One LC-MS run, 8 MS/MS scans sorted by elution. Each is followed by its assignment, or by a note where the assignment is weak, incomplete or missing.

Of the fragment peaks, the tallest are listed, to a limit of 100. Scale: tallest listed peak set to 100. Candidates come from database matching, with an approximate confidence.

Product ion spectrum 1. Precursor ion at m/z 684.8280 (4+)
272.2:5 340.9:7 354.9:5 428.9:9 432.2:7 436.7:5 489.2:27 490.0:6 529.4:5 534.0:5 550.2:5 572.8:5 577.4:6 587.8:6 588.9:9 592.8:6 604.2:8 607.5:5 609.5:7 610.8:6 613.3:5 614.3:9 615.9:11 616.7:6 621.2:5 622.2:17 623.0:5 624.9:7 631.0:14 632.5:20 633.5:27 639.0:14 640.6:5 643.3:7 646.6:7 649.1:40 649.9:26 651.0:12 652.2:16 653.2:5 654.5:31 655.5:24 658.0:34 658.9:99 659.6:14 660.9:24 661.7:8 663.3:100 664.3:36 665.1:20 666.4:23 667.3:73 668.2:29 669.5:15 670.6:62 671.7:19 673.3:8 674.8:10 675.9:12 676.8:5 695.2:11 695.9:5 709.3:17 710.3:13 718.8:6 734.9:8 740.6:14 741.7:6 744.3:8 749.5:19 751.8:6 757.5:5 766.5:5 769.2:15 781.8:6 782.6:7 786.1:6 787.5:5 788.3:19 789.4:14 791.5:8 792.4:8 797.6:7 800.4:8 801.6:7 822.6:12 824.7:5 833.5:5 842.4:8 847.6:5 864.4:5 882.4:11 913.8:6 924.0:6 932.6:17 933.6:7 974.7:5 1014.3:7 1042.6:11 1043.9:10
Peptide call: AQRYEYNRYNQLYTYGYGSVAR with an M+1 precursor (very low, 30%); alternatively AQ[Deamidated]RYEYNRYNQLYTYGYGSVAR (very low, 25%); alternatively AQRYEYN[Deamidated]RYNQLYTYGYGSVAR (very low, 10%); alternatively AQRYEYNRYN[Deamidated]QLYTYGYGSVAR (very low, 10%)
Matched peaks (best match): 432.2: y4, 489.2: y5, 652.2: y6, 709.3: y7, 800.4: b12++, 932.6: b14++, 1042.6: b16++, 734.9: b11-H2O++, 490.0: y5 isotope, 653.2: y6 isotope

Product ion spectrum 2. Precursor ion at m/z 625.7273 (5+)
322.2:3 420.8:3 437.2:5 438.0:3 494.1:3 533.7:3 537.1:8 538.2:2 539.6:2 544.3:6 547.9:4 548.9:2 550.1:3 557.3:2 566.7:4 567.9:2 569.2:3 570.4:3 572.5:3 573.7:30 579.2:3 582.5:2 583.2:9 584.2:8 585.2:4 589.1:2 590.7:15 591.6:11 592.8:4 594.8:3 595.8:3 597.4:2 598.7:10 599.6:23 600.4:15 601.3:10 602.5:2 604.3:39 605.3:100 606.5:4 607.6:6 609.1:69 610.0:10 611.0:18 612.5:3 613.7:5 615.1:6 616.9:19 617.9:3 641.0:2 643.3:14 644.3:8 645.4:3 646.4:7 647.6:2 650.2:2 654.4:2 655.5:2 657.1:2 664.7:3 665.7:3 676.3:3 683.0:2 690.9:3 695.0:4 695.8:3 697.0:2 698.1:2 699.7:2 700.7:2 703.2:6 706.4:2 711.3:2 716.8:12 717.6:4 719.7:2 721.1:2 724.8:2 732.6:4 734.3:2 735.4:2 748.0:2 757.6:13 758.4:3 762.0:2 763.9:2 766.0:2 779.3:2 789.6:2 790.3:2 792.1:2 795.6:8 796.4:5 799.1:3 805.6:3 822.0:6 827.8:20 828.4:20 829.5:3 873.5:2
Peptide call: no peptide assigned

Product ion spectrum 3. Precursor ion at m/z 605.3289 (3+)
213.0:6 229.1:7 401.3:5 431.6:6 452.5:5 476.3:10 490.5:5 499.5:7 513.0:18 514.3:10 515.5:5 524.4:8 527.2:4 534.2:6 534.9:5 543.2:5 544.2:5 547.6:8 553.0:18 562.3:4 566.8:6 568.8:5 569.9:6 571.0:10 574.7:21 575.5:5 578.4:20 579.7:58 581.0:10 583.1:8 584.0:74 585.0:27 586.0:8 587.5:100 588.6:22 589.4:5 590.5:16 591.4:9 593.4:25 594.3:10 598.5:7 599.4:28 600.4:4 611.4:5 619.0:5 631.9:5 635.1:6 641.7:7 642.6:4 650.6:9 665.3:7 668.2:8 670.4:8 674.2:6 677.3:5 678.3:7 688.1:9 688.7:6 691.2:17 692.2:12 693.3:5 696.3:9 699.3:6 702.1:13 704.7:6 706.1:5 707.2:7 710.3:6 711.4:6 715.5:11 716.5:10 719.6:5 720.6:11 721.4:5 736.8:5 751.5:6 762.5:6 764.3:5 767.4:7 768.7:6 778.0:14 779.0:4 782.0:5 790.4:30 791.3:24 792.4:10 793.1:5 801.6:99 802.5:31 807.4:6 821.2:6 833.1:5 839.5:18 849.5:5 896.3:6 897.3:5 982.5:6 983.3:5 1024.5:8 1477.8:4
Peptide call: RYEEIVK[Carbamidomethyl]EVSTYIK (medium, 65%); alternatively RYEEIVKE[Carbamidomethyl]VSTYIK (very low, 10%)
Matched peaks (best match): 524.4: y4, 611.4: y5, 710.3: y6, 839.5: y7, 1024.5: y8, 513.0: y8++, 619.0: y10++, 578.4: b4, 691.2: b5, 790.4: b6, 553.0: b8++, 696.3: b11++, 778.0: b12++, 593.4: b9-H2O++ or y5-H2O, 599.4: p-H2O+++

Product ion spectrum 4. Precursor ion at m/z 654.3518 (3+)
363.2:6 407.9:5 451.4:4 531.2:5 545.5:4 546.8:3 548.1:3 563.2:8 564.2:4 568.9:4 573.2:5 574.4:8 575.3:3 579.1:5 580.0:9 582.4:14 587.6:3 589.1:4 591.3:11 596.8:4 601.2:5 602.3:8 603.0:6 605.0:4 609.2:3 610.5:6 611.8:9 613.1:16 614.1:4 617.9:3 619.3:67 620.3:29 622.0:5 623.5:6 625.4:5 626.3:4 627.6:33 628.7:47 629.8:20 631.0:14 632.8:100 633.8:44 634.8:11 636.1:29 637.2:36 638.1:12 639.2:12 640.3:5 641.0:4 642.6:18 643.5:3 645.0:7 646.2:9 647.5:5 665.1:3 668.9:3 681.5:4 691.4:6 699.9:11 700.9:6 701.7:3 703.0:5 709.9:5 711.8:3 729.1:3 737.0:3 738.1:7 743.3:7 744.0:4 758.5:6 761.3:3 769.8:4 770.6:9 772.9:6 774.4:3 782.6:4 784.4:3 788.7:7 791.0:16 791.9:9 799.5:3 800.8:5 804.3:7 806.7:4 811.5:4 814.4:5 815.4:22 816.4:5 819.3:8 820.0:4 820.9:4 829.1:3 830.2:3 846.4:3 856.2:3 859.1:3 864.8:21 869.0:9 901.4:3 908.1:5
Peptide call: no reliable match

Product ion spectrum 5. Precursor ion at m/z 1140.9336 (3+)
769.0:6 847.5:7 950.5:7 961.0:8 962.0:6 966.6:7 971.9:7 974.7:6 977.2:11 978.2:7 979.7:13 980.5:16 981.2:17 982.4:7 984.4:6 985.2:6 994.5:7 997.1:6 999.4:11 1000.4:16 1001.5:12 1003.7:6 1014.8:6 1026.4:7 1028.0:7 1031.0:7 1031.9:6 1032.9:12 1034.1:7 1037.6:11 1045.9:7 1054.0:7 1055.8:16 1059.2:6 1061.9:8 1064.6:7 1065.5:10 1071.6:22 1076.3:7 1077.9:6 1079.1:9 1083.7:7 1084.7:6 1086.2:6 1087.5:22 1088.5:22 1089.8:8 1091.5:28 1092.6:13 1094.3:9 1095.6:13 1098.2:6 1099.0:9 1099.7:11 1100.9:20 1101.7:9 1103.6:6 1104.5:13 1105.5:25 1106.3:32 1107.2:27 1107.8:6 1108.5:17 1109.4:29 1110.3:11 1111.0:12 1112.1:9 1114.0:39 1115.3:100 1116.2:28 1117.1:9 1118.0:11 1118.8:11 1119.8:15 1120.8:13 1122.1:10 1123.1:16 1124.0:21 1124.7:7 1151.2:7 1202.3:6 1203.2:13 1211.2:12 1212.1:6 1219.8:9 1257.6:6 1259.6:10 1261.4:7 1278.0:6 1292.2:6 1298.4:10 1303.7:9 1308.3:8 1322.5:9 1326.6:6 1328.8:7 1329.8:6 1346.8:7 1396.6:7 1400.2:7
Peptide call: no peptide assigned

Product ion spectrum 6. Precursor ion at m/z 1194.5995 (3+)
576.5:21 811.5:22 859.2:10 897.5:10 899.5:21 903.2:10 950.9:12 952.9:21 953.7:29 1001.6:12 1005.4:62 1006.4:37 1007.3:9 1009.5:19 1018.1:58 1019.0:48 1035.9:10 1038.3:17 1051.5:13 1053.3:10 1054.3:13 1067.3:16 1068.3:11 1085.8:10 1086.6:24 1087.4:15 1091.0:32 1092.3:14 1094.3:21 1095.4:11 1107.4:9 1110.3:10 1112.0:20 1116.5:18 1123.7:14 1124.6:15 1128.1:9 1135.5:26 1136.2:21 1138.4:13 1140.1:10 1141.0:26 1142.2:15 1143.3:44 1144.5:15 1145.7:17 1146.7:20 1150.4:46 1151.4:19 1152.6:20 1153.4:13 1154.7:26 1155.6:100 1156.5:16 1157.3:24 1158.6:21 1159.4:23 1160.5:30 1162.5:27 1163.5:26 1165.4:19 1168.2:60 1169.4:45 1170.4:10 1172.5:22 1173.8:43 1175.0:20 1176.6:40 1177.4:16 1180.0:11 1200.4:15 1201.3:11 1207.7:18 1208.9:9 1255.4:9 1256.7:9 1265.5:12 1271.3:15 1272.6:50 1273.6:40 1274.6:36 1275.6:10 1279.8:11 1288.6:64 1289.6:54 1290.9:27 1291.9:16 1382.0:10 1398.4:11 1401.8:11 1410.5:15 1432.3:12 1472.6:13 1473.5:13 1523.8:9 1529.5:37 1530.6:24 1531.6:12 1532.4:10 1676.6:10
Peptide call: DADEPQRLQFPLPSAQWSLEPGIPQWAN[Deamidated]YVK (low, 40%); alternatively DADEPQRLQFPLPSAQWSLEPGIPQ[Deamidated]WANYVK (very low, 25%); alternatively DADEPQRLQFPLPSAQWSLEPGIPQWANYVK with an M+1 precursor (very low, 10%)
Matched peaks (best match): 1176.6: y10, 1086.6: y19++, 1143.3: y20++, 1053.3: b9, 1200.4: b10, 1410.5: b12, 1091.0: b19++, 1288.6: b23++, 1529.5: b27++, 897.5: b16++ or a8, 1177.4: y10 isotope, 1201.3: b10 isotope

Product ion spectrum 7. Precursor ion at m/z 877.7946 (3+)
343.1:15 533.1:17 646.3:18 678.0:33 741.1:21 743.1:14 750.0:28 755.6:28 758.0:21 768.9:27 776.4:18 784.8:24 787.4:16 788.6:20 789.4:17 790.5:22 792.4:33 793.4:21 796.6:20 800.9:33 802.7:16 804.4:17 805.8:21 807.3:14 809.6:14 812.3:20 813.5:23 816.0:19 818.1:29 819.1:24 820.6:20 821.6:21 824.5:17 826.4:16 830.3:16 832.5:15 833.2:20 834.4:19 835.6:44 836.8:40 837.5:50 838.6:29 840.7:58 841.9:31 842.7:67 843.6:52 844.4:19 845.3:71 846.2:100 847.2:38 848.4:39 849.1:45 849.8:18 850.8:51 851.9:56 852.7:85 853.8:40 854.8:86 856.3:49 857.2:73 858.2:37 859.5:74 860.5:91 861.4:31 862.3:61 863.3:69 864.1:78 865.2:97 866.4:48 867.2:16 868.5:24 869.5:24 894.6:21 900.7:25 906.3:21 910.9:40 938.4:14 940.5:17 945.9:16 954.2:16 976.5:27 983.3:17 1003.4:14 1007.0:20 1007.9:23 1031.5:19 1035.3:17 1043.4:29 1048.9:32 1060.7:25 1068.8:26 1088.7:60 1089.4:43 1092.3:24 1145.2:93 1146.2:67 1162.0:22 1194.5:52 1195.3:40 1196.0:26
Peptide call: no confident match

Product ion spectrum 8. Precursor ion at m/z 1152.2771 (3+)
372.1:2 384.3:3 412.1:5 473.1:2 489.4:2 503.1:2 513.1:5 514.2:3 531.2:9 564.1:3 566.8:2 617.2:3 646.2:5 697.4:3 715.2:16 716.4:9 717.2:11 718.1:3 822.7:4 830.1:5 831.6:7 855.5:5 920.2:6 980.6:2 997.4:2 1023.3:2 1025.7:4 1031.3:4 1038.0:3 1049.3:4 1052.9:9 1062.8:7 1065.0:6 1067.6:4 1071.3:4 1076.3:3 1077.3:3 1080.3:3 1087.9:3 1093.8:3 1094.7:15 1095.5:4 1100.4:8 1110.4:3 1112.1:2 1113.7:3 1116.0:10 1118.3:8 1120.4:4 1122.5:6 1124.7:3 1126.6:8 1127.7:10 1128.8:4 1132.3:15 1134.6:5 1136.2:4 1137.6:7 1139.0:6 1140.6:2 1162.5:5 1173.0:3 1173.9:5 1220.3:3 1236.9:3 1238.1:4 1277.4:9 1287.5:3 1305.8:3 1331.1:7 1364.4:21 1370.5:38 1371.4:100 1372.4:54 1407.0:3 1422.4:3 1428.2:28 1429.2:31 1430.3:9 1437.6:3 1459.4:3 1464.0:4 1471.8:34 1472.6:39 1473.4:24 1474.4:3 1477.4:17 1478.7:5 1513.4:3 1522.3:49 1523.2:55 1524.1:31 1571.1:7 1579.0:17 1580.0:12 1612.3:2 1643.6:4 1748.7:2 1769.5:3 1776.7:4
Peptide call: GVAALTSDPAVQAIVLDTASDVLDKASSLIE[Carbamidomethyl]EAK (very low, 15%); alternatively GVAALTSDPAVQAIVLDTASDVLDKASSLIEE[Carbamidomethyl]AK (very low, 15%)
Matched peaks (best match): 1137.6: y21++, 1370.5: y26++, 1428.2: y27++, 1471.8: y28++, 1522.3: y29++, 1579.0: y30++, 1052.9: y30+++, 1100.4: y32+++, 412.1: b5, 715.2: b8, 1094.7: y32-H2O+++ or y32-NH3+++, 1127.7: y33-H2O+++ or y33-NH3+++, 716.4: b8 isotope

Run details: The digest was prepared with trypsin. Peptides were fragmented with CID. MS2 resolution: low (0.5 m/z tolerance).